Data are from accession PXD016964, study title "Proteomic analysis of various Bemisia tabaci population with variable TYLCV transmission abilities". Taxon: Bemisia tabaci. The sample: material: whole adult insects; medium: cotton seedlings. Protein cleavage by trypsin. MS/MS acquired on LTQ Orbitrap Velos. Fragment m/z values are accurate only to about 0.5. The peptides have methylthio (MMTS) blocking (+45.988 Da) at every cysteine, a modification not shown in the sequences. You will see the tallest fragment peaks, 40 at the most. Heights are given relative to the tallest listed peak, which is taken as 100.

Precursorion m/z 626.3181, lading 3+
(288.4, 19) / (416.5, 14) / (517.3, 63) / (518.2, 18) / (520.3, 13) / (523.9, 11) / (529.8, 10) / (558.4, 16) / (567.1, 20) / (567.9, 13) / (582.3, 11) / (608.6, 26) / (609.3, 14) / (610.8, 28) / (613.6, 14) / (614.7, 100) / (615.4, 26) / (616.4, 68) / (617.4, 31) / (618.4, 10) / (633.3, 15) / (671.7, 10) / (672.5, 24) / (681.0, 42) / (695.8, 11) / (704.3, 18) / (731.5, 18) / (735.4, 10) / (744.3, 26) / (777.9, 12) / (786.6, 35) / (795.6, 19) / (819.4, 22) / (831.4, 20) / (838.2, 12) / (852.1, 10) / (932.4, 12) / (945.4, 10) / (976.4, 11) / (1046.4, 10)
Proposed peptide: KDFEIADLNSQVNDLR
Confidence: very high, 99%
Theoretical neutral mass: 1875.9327 Da
Mass error: -0.1 ppm
Intensity explained: 54%
Species: Bemisia tabaci
Assignments: [(517.3, "y4"), (518.2, "y4 iso1"), (520.3, "b4"), (523.9, "b9(2+)"), (529.8, "y9(2+)"), (558.4, "b10-H2O(2+)"), (616.4, "y5"), (617.4, "y5 iso1"), (633.3, "b5"), (681.0, "b12(2+)"), (704.3, "b6"), (744.3, "y6"), (786.6, "b14-H2O(2+)"), (795.6, "b14(2+)"), (819.4, "b7"), (831.4, "y7"), (852.1, "b15(2+)"), (932.4, "b8"), (945.4, "y8"), (1046.4, "b9")]